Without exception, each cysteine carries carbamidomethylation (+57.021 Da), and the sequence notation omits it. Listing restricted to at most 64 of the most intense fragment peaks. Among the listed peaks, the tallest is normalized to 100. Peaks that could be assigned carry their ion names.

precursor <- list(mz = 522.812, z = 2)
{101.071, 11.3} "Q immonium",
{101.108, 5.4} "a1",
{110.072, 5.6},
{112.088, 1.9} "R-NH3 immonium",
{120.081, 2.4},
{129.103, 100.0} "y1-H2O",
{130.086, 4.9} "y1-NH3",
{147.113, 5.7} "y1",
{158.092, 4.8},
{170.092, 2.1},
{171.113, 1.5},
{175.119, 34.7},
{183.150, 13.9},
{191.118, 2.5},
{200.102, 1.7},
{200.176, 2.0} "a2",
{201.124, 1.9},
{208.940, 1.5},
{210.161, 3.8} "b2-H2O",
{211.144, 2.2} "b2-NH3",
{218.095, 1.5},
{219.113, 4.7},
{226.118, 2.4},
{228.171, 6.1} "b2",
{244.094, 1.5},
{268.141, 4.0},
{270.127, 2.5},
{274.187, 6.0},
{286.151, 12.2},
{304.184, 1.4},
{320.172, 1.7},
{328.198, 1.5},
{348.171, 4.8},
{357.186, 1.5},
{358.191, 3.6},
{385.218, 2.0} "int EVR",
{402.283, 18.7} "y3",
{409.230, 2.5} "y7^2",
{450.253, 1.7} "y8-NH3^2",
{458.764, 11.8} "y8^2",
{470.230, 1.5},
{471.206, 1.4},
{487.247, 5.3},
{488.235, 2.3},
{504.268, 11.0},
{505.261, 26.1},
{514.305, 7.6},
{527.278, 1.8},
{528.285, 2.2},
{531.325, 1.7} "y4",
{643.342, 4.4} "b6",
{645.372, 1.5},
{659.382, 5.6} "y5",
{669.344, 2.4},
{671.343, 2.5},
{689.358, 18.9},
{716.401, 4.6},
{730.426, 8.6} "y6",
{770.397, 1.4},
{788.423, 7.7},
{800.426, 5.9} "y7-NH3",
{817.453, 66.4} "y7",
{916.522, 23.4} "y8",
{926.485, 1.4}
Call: KVSAQEVRK
Probability correct: 98%
Mods: none | Molecular formula: C44H81N15O14 | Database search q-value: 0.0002 | Protein match: Ezrin (EZR, P15311) | Position in protein: 64-72 | Protein's organism: Homo sapiens | Residues whose order the peaks leave open: V7-R8

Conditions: Derived from Homo sapiens. Conditions of this sample: run type: fraction series; material: kidney cortex biopsy, pooled; fraction: gel slice 09. Proteolytic enzyme: trypsin. Spectrometer: Q Exactive HF.